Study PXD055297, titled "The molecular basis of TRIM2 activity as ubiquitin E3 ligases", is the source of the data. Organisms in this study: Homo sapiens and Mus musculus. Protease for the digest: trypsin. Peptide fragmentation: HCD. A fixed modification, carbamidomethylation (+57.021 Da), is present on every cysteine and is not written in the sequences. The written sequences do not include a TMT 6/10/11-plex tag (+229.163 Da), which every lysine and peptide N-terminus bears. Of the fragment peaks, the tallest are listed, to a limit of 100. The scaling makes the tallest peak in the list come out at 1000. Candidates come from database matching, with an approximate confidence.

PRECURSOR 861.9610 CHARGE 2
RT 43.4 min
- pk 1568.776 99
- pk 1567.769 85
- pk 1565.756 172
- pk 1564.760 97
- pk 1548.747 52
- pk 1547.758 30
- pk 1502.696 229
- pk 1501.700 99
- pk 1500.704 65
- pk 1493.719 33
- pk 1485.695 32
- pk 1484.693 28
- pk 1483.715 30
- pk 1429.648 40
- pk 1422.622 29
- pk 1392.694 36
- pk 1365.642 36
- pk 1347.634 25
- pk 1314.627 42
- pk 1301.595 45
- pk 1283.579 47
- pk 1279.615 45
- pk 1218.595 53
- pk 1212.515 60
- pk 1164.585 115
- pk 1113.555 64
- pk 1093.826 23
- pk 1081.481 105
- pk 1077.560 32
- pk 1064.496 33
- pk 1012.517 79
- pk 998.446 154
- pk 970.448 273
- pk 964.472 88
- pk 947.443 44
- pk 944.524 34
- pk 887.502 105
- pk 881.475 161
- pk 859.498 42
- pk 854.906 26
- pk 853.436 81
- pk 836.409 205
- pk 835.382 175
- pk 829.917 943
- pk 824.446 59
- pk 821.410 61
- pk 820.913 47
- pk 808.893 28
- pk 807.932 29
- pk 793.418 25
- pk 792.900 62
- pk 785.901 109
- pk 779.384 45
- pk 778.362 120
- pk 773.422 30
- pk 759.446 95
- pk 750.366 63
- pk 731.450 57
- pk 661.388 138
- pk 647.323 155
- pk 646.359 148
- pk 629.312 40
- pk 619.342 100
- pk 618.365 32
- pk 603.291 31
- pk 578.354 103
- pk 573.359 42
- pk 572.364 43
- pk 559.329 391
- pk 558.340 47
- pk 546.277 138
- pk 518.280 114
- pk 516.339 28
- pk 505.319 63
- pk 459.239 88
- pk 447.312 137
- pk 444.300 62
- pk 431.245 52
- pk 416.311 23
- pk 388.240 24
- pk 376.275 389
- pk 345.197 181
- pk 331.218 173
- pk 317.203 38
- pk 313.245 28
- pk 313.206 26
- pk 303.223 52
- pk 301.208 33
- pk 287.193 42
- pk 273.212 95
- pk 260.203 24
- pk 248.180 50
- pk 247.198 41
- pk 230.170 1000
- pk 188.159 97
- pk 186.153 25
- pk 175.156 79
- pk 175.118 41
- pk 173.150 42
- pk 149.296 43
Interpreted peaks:
  376.275 y1
  505.319 y2
  779.384 y4
  836.409 y5
  964.472 y6
  1077.560 y7
  1164.585 y8
  1279.615 y9
  1392.694 y10
  331.218 b1
  444.300 b2
  559.329 b3
  646.359 b4
  759.446 b5
  887.502 b6
  944.524 b7
  1218.595 b9
  1347.634 b10
  947.443 y6-NH3
  303.223 a1
  416.311 a2
  618.365 a4
  731.450 a5
  853.436 prec-NH3²⁺
  230.170 intact tag
ID: TLDSLQGCNEK, probability 99%
Chemical formula: C66[13C]8H125N17[15N]2O25S; Monoisotopic mass: 1721.9024 Da; Intensity explained: 35%; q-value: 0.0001; Residues whose order the peaks leave open: C8-N9
Likely co-fragmented peptide: DNSTMGYM[Oxidation]MAK (2+, m/z 861.92): y2 447.312, b2 459.239, y3 578.354, b4 647.323, b5 778.362, b6 835.382, b7 998.446